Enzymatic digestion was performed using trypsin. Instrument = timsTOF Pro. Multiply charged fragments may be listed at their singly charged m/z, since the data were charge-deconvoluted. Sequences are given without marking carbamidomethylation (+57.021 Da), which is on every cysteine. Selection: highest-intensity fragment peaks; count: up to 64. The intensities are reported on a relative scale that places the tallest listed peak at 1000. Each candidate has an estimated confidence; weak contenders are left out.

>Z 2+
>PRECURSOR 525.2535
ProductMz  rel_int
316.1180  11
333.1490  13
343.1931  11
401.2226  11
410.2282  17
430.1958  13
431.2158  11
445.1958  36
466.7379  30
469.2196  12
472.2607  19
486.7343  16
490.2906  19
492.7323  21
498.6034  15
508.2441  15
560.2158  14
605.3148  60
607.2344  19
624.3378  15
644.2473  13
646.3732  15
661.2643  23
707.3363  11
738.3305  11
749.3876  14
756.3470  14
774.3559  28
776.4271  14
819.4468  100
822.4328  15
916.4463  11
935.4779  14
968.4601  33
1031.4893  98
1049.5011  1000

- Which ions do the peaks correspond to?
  {"y(6)-H2O(2+)": 401.2226, "y(6)(2+)": 410.2282, "b(3)": 445.1958, "y(4)": 490.2906, "b(4)": 560.2158, "y(5)": 605.3148, "b(5)-NH3": 644.2473, "b(5)": 661.2643, "b(6)-H2O": 756.3470, "b(6)": 774.3559, "y(6)": 819.4468, "y(7)-H2O": 916.4463, "p": 1049.5011}

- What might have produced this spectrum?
  DDK(+86.04)DTIEK
Certainty: highly likely, 90%
Could also be: none close

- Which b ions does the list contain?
  b3, b4, b5 and b6.

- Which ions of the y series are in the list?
  y4, y5 and y6.

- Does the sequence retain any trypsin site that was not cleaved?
  None present.